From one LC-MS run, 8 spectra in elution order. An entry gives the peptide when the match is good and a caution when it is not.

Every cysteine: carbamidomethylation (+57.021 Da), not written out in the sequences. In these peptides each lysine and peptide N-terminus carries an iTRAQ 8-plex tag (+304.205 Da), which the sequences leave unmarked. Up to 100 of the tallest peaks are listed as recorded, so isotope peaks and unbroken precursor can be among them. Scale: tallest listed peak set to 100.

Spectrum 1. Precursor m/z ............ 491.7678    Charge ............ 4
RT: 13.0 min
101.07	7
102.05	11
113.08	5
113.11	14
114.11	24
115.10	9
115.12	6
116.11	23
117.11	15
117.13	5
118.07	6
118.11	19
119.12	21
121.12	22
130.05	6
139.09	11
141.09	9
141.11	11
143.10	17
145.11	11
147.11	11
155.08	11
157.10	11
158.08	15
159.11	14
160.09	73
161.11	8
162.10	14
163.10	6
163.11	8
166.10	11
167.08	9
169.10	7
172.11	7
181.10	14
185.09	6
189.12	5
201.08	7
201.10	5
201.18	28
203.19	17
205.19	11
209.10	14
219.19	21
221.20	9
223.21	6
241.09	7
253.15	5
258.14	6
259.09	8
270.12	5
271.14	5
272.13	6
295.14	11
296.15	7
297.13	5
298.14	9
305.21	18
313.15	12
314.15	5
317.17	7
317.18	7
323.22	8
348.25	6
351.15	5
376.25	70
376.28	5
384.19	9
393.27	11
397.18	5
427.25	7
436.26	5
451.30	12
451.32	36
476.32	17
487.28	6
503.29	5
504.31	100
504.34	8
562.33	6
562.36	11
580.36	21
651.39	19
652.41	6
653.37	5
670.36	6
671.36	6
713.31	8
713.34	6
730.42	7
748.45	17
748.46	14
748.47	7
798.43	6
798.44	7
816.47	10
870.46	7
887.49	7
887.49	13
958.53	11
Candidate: AQPSQAAEEPAEK
ID confidence: 99%
Modified residues: only the fixed ones
Chemical formula: C70[13C]14H138N22[15N]2O29
Order taken from the database: P3-Q5
Peak assignments: 504.31 = b2; 376.25 = b1; 451.32 = y1; 114.11 = tag reporter; 116.11 = tag reporter; 121.12 = tag reporter; 119.12 = tag reporter; 580.36 = y2; 118.11 = tag reporter; 651.39 = y3; 305.21 = cleaved tag; 748.45 = y4; 476.32 = a2; 117.11 = tag reporter; 113.11 = tag reporter; 313.15 = int. QPS; 958.53 = b7; 102.05 = imm. E; 816.47 = b5; 384.19 = int. PSQA; 115.10 = tag reporter; 798.44 = b5-H2O; 870.46 = b6-NH3; 887.49 = b6; 115.12 = tag reporter; 348.25 = a1; 272.13 = int. AAE; 487.28 = b2-NH3; 271.14 = int. QAA; 314.15 = int. QPS isotope

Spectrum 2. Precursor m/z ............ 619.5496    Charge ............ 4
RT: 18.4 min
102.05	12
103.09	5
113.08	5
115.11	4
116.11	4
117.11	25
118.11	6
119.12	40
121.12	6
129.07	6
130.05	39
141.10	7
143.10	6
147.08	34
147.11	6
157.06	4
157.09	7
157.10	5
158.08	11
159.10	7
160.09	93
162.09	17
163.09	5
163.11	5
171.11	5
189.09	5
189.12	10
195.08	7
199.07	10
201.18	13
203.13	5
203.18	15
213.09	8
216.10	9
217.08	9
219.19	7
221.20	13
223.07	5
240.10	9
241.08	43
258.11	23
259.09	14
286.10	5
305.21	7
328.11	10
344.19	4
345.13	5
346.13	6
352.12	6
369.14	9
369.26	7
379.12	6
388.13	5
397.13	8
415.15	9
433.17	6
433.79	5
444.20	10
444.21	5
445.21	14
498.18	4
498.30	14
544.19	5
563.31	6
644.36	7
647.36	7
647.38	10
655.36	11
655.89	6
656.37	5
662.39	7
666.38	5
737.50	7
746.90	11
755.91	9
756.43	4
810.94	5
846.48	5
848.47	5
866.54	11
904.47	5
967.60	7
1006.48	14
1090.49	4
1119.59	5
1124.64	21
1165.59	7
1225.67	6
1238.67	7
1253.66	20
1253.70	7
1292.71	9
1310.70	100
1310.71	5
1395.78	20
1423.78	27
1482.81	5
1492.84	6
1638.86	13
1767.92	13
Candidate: KEEEDDYEAASDFYR
ID confidence: 80%
Runners-up: something unlisted, 20%
Peak assignments: 119.12 = tag reporter; 117.11 = tag reporter; 1124.64 = b4; 498.30 = b3(2+); 102.05 = imm. E; 866.54 = b2; 737.50 = b1; 369.26 = b1(2+); 967.60 = a3; 121.12 = tag reporter; 118.11 = tag reporter; 433.79 = b2(2+); 115.11 = tag reporter; 116.11 = tag reporter

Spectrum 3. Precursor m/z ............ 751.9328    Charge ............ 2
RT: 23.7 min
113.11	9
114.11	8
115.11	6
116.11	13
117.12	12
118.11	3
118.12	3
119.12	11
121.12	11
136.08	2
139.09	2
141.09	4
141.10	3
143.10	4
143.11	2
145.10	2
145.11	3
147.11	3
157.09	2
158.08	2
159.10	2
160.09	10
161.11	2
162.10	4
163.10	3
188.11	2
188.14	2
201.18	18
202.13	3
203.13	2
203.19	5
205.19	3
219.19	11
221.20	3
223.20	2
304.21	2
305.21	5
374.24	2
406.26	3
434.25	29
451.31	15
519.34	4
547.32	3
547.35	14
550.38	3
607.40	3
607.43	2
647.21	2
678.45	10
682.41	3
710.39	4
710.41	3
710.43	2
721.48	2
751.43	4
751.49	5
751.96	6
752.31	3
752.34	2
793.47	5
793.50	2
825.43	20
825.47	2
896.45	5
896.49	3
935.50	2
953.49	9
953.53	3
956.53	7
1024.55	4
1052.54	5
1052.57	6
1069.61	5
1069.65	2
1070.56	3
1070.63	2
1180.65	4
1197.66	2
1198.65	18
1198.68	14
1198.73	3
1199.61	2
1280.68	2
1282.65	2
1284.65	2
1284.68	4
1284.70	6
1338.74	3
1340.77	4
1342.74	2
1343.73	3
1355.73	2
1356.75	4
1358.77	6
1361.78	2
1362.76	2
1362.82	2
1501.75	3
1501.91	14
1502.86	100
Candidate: ELYDAGVK
ID confidence: 99%
Modified residues: only the fixed ones
Chemical formula: C54[13C]14H111N15[15N]2O20
Order taken from the database: none
Peak assignments: 1502.86 = precursor; 434.25 = b1; 825.43 = b4; 451.31 = y1; 547.35 = b2; 116.11 = tag reporter; 117.12 = tag reporter; 119.12 = tag reporter; 121.12 = tag reporter; 678.45 = y4; 113.11 = tag reporter; 953.49 = b6; 114.11 = tag reporter; 956.53 = y6; 1052.57 = b7; 115.11 = tag reporter; 305.21 = cleaved tag; 1069.61 = y7; 793.47 = y5; 896.45 = b5; 1024.55 = a7; 519.34 = a2; 710.41 = b3; 550.38 = y2; 682.41 = a3; 607.40 = y3; 118.11 = tag reporter; 118.12 = tag reporter; 406.26 = a1; 136.08 = imm. Y

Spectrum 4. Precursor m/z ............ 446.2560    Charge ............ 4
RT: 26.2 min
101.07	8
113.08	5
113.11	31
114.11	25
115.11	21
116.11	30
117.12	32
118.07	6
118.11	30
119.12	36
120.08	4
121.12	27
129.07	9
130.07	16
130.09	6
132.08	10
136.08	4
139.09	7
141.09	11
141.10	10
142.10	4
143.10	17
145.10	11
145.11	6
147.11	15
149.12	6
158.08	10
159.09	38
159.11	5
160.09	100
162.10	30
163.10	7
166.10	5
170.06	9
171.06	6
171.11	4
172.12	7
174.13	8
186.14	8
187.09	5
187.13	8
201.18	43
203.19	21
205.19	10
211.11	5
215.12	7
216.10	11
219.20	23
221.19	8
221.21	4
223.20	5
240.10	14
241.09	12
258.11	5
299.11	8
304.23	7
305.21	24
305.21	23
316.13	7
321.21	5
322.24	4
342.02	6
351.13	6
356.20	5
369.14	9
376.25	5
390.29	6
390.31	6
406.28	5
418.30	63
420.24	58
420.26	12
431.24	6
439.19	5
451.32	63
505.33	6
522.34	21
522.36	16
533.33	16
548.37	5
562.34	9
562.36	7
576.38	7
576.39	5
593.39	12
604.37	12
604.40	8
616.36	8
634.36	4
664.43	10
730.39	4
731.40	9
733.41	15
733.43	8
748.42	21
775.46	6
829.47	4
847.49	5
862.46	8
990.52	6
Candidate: LWEEQQAAAK
ID confidence: 99%
Modified residues: only the fixed ones
Chemical formula: C66[13C]14H128N20[15N]2O23
Order taken from the database: none
Peak assignments: 418.30 = b1; 451.32 = y1; 159.09 = imm. W; 119.12 = tag reporter; 117.12 = tag reporter; 113.11 = tag reporter; 116.11 = tag reporter; 118.11 = tag reporter; 121.12 = tag reporter; 114.11 = tag reporter; 305.21 = cleaved tag; 115.11 = tag reporter; 522.36 = y2; 733.41 = b3; 604.37 = b2; 593.39 = y3; 664.43 = y4; 101.07 = imm. Q; 862.46 = b4; 576.38 = a2; 990.52 = b5; 775.46 = y5-NH3; 390.31 = a1; 505.33 = y2-NH3

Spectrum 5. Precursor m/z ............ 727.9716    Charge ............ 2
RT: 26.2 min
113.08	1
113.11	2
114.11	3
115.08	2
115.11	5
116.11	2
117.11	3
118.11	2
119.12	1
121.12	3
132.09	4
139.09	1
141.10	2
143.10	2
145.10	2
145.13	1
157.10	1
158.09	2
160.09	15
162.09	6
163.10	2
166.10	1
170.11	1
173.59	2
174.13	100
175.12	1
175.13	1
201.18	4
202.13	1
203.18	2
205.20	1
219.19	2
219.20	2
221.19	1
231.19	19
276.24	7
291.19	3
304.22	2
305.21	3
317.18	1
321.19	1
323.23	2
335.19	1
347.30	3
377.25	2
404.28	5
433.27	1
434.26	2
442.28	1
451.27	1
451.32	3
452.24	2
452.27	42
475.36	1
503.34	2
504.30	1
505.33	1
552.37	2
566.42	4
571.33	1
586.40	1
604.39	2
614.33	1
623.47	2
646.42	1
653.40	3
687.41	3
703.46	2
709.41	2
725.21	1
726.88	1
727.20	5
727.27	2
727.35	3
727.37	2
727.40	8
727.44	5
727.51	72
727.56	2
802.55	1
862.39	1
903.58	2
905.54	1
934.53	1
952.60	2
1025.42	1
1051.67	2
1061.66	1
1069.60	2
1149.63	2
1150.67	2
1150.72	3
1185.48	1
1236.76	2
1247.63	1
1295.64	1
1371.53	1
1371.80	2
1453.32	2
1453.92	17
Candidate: VVTVVTTK
ID confidence: 90%
Modified residues: only the fixed ones
Chemical formula: C52[13C]14H119N15[15N]2O18
Order taken from the database: none
Peak assignments: 115.11 = tag reporter; 404.28 = b1; 121.12 = tag reporter; 305.21 = cleaved tag; 451.32 = y1; 114.11 = tag reporter; 117.11 = tag reporter; 653.40 = y3; 113.11 = tag reporter; 1051.67 = y7; 703.46 = b4; 604.39 = b3; 552.37 = y2; 952.60 = y6; 116.11 = tag reporter; 118.11 = tag reporter; 903.58 = b6; 475.36 = a2; 119.12 = tag reporter; 586.40 = b3-H2O

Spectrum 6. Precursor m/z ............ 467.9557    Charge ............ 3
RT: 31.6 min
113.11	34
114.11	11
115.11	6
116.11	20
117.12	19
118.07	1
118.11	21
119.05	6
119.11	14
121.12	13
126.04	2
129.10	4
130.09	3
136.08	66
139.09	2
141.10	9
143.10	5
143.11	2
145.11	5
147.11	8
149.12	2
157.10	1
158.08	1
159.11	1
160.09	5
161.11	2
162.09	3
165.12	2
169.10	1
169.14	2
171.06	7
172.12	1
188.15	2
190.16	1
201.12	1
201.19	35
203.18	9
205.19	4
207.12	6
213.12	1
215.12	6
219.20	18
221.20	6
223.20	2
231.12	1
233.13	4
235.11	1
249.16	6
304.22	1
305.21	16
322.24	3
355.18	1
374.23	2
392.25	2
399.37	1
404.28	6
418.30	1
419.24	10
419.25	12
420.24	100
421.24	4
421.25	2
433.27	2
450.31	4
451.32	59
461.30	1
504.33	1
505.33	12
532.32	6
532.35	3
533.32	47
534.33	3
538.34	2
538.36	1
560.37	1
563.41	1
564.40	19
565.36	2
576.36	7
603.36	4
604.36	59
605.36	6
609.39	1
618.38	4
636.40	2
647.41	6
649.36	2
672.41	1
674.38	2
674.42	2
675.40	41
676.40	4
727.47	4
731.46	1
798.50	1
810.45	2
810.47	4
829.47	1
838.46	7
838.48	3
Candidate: DIAAYIK
ID confidence: 99%
Modified residues: only the fixed ones
Chemical formula: C51[13C]14H108N14[15N]2O17
Order taken from the database: none
Peak assignments: 420.24 = b1; 136.08 = imm. Y; 604.36 = b3; 451.32 = y1; 533.32 = b2; 675.40 = b4; 113.11 = tag reporter; 118.11 = tag reporter; 116.11 = tag reporter; 117.12 = tag reporter; 564.40 = y2; 305.21 = cleaved tag; 119.11 = tag reporter; 121.12 = tag reporter; 505.33 = a2; 114.11 = tag reporter; 838.46 = b5; 576.36 = a3; 647.41 = a4; 605.36 = b3 isotope; 115.11 = tag reporter; 676.40 = b4 isotope; 727.47 = y3; 810.47 = a5; 534.33 = b2 isotope; 392.25 = a1; 798.50 = y4

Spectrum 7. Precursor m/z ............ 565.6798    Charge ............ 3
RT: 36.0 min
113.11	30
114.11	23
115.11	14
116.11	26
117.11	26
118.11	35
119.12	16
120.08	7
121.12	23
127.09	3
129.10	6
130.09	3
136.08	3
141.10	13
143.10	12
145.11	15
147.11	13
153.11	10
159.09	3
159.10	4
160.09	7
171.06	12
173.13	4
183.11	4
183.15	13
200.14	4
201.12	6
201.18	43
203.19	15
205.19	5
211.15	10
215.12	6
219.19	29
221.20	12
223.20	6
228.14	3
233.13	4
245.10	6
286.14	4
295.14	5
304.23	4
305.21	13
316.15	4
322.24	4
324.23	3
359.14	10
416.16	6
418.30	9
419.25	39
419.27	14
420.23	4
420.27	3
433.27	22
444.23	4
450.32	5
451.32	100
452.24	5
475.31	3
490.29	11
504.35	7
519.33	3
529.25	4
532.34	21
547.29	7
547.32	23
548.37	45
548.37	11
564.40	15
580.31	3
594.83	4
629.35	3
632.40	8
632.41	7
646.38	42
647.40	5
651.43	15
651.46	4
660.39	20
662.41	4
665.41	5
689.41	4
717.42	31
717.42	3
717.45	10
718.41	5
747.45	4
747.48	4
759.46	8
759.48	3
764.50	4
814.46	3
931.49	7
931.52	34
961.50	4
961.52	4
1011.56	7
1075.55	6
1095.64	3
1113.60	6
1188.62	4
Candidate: NINIGDISIK
ID confidence: 99%
Modified residues: only the fixed ones
Chemical formula: C61[13C]14H131N19[15N]2O22
Order taken from the database: G5-D6, S8-I9
Peak assignments: 451.32 = y1; 646.38 = b3; 419.25 = b1; 118.11 = tag reporter; 931.52 = b6; 113.11 = tag reporter; 116.11 = tag reporter; 117.11 = tag reporter; 121.12 = tag reporter; 114.11 = tag reporter; 532.34 = b2; 119.12 = tag reporter; 651.43 = y3; 115.11 = tag reporter; 305.21 = cleaved tag; 759.46 = b4; 504.35 = a2; 1113.60 = b8-H2O; 747.48 = y4-NH3; 629.35 = b3-NH3

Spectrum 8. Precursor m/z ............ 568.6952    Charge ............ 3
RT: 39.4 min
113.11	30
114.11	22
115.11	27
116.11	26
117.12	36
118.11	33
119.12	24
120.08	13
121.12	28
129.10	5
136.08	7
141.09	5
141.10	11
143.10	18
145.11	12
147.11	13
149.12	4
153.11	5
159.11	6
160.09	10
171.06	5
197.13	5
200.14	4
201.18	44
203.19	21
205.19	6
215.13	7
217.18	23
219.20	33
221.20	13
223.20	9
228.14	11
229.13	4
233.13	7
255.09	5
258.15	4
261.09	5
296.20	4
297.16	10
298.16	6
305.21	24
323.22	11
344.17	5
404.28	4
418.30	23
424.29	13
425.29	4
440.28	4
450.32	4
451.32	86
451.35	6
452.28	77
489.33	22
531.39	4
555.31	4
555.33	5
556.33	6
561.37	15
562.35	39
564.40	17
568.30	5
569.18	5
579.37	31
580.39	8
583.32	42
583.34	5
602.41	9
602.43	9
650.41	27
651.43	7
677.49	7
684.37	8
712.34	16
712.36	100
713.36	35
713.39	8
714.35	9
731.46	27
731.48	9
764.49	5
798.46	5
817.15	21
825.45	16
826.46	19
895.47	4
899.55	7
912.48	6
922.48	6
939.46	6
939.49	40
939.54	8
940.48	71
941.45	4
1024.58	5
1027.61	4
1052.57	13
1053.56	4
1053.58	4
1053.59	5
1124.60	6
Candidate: IAIEPAQLLK
ID confidence: 99%
Modified residues: only the fixed ones
Chemical formula: C65[13C]14H138N18[15N]2O20
Order taken from the database: P5-A6
Peak assignments: 451.32 = y1; 117.12 = tag reporter; 118.11 = tag reporter; 113.11 = tag reporter; 121.12 = tag reporter; 731.46 = b4; 115.11 = tag reporter; 116.11 = tag reporter; 305.21 = cleaved tag; 119.12 = tag reporter; 418.30 = b1; 114.11 = tag reporter; 489.33 = b2; 564.40 = y2; 602.41 = b3; 677.49 = y3; 899.55 = b6; 1027.61 = b7
Likely co-fragmented peptide: FMELNLAQK/3 at m/z 568.00, with 579.37 = y2; 583.32 = b2; 650.41 = y3; 712.36 = b3; 825.45 = b4; 939.49 = b5; 1052.57 = b6

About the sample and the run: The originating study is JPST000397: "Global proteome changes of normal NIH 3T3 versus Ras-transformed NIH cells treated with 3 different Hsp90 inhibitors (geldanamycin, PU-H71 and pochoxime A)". Sample source (organism): Mus musculus. Experimental condition: material: cultured fibroblast cells; time: 24 h treatment; medium: DMEM with 10% fetal bovine serum; mixed in run: normal NIH-3T3 and Ras-transformed NIH-3T3 cells treated with vehicle (DMSO), geldanamycin, PU-H71 or pochoxime A. Peptides were generated by digestion with trypsin. Measurements were performed with TripleTOF 5600 as the instrument.